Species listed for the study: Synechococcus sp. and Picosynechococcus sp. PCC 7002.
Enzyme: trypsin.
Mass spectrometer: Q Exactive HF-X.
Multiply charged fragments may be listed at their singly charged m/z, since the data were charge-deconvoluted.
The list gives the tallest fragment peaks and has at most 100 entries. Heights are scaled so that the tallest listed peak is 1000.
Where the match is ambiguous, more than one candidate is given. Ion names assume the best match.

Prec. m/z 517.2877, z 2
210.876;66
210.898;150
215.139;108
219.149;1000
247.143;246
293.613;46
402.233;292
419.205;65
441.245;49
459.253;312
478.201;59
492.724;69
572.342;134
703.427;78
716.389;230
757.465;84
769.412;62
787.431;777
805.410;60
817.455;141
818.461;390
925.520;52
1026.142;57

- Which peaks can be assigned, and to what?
  219.149: a2
247.143: b2
402.233: y4
441.245: y5-H2O
459.253: y5
572.342: y6
716.389: y8
769.412: y9-H2O
787.431: y9

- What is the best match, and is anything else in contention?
  FVAGSIGPGTK
ID confidence: confident
Alternative assignments: none in contention

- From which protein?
  Methionine synthase (metH, A0ABT6F0U6, Candidatus Synechococcus), residues 119 to 129.

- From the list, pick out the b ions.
  b2.

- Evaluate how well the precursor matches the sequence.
  Calculation gives m/z 517.2875, hence an error of +0.4 ppm.

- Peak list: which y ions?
  y4, y5, y6, y8 and y9.